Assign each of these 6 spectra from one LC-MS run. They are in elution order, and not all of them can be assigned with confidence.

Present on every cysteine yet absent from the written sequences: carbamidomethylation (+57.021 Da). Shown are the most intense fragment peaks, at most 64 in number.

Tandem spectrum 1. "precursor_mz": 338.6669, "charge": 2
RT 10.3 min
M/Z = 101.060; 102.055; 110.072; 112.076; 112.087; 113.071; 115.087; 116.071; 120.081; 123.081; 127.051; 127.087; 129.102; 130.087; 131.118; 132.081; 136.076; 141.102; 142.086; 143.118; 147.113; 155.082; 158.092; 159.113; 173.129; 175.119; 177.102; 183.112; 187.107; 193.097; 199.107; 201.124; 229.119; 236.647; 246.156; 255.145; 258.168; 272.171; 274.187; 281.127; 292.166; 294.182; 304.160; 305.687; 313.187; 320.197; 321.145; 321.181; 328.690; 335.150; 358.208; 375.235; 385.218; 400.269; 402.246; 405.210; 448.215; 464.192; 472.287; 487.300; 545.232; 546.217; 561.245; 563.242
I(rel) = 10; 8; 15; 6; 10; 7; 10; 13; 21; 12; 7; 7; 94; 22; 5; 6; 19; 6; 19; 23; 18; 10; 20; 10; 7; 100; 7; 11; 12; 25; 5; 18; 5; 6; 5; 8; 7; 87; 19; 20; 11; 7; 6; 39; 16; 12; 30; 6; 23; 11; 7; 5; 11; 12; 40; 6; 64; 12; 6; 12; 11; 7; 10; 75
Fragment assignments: no assignments
Peptide candidates: unidentified
Measured neutral mass: 675.319 Da

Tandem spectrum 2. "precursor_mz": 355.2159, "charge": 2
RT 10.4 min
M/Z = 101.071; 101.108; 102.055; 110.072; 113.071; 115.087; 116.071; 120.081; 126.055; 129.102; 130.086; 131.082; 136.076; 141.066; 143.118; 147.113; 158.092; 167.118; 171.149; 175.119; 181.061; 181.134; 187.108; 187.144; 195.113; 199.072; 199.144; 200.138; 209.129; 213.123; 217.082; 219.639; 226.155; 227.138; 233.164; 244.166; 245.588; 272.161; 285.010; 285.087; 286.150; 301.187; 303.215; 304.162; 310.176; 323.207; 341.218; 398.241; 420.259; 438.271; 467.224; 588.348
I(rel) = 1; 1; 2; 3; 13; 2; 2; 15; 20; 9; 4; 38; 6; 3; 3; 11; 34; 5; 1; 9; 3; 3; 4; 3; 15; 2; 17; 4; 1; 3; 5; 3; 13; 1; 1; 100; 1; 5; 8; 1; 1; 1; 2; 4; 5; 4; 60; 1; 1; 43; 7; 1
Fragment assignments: 101.108 -> immonium K | 129.102 -> y1-H2O | 130.086 -> y1-NH3 | 131.082 -> a2 | 141.066 -> b2-H2O | 147.113 -> y1 | 167.118 -> internal-PP-CO | 195.113 -> internal-PP | 219.639 -> y4^2+ | 226.155 -> y2-H2O | 227.138 -> y2-NH3 | 244.166 -> y2 | 272.161 -> b3 | 323.207 -> y3-H2O | 341.218 -> y3 | 420.259 -> y4-H2O | 438.271 -> y4
Peptide candidates:
  GTLPPPK (95%)
Formula: C33H56N8O9 | Intensity explained: 62% | Measured neutral mass: 708.417 Da

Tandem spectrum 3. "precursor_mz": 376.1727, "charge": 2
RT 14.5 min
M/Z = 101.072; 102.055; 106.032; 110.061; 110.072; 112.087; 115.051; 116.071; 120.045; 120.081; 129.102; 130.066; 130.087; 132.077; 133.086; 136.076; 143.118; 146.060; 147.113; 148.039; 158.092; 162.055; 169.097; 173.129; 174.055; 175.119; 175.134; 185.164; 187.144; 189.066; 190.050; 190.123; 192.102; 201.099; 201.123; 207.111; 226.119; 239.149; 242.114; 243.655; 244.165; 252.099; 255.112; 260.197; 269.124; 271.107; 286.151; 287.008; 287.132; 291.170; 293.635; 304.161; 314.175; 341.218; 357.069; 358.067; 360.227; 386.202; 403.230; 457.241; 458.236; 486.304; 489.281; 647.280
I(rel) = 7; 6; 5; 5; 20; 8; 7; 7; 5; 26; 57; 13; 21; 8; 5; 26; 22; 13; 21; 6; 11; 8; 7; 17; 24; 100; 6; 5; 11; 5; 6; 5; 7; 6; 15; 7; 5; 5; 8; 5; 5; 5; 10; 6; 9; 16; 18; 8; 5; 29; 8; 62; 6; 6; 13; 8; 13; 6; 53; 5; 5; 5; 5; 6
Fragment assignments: no assignments
Peptide candidates: no reliable match
Measured neutral mass: 750.331 Da

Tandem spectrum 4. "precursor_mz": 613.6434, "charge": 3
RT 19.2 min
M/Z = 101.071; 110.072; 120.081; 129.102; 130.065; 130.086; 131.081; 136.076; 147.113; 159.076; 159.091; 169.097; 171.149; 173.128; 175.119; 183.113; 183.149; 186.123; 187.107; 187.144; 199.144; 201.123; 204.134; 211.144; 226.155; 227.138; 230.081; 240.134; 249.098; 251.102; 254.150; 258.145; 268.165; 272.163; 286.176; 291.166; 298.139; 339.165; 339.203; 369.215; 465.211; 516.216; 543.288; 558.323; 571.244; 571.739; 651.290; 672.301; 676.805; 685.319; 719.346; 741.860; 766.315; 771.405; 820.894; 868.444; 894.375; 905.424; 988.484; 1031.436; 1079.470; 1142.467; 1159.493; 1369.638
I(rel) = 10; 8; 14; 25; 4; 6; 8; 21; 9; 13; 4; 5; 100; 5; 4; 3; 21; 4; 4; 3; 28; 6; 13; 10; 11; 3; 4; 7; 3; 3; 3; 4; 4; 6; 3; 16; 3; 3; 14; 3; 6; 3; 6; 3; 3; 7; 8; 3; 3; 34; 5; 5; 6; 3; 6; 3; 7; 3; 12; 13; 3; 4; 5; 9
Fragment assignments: 120.081 -> immonium F | 136.076 -> immonium Y | 173.128 -> a2 | 175.119 -> y1 | 183.113 -> b2-H2O | 201.123 -> b2 | 298.139 -> b3-H2O | 543.288 -> y5 | 988.484 -> y9
Peptide candidates:
  LSDYFPKPYANPEAAR (40%)
Measured neutral mass: 1837.908 Da

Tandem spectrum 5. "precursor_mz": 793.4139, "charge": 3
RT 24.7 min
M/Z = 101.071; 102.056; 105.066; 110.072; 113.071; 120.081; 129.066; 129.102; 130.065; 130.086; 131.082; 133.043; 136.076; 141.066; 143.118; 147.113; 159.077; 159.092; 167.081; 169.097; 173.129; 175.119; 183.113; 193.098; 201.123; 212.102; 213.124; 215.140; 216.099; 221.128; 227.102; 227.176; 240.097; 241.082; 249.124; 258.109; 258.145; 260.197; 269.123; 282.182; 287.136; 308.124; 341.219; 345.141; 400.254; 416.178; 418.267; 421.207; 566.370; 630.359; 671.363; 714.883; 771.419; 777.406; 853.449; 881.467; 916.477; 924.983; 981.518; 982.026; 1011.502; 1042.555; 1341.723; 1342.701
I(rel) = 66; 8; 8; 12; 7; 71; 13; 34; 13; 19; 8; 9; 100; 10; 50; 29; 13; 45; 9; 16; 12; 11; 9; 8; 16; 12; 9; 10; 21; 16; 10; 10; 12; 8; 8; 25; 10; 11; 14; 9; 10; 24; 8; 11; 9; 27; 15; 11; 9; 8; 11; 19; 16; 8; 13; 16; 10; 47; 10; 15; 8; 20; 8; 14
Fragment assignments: no assignments
Peptide candidates: no peptide assigned
Measured neutral mass: 2377.220 Da

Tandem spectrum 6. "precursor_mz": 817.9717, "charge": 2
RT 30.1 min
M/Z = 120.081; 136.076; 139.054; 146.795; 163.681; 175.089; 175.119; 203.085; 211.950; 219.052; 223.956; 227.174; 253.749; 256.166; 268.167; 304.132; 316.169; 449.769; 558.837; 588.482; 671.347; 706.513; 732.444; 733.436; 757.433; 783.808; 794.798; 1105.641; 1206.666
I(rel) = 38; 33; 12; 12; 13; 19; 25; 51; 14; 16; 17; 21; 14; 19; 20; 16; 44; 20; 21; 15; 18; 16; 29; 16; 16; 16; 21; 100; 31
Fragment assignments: 120.081 -> immonium F | 136.076 -> immonium Y | 175.089 -> a2 | 175.119 -> y1 | 203.085 -> b2 | 227.174 -> internal-LL | 316.169 -> b3 | 732.444 -> y6 | 1105.641 -> y9
Peptide candidates:
  AMLLTPYLPSFLLR (85%)
Formula: C79H127N17O18S | Intensity explained: 51% | Measured neutral mass: 1633.929 Da

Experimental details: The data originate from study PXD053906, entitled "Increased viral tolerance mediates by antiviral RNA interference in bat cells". Sample organism: Pteropus alecto. Recorded for this sample: strain: PaKi (bat kidney cell line); material: cell lysate immunoprecipitate; treatment: Sindbis virus (SINV-GFP) infection; dose: MOI 0.5; time: 24 h post infection; extract: IgG control pull-down. The peptides result from digestion with trypsin. The fragmentation method was HCD, and the measurements were made on Q Exactive HF.